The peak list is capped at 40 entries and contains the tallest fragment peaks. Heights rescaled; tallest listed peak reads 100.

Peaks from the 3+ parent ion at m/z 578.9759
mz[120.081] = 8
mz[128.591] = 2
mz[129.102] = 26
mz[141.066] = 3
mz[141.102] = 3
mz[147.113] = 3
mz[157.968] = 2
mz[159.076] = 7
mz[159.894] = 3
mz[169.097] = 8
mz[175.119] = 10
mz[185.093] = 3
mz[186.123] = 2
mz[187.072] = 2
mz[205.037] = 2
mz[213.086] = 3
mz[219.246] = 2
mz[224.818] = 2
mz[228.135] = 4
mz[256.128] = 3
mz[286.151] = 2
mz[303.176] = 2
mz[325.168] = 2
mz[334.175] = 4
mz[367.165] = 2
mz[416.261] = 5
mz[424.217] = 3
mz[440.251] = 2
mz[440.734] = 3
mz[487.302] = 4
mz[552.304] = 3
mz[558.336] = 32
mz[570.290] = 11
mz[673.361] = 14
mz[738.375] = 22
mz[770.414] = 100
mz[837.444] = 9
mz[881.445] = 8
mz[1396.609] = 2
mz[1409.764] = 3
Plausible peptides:
1) GEKPASPAVQPDAALQR | 0.99
Modifications: none; Monoisotopic mass: 1733.9060 Da; Precursor error: -0.1 ppm; Explained intensity: 80%; Backbone bonds with an ion: 12 of 16; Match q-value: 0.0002; Organism: Homo sapiens; Observed mass: 1733.906 Da
Peaks accounted for: y7 = 770.414 | y5 = 558.336 | b8 = 738.375 | y6 = 673.361 | b6 = 570.290 | y1 = 175.119 | b9 = 837.444 | y8-17 = 881.445 | internal PA = 169.097 | a2 = 159.076 | y3 = 416.261 | internal VQ = 228.135 | b7^2 = 334.175 | y4 = 487.302 | internal SP = 185.093 | y8-18^2 = 440.734 | internal PD = 213.086 | internal PASPA = 424.217 | internal PAS = 256.128 | internal PA-28 = 141.102 | y2 = 303.176 | b2 = 187.072 | y2-17 = 286.151 | b7-18^2 = 325.168

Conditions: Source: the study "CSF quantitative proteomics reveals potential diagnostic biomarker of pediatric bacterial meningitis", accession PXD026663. The sample analysed here came from Homo sapiens. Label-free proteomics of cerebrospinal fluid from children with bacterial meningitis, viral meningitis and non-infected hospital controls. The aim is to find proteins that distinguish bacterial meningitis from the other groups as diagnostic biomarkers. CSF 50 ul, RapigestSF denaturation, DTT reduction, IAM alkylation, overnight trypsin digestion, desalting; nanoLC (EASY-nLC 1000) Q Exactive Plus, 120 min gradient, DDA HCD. Sample conditions: material: cerebrospinal fluid. Proteins were digested with trypsin. Fragment peaks have been charge-reduced to 1+ wherever their charge could be determined.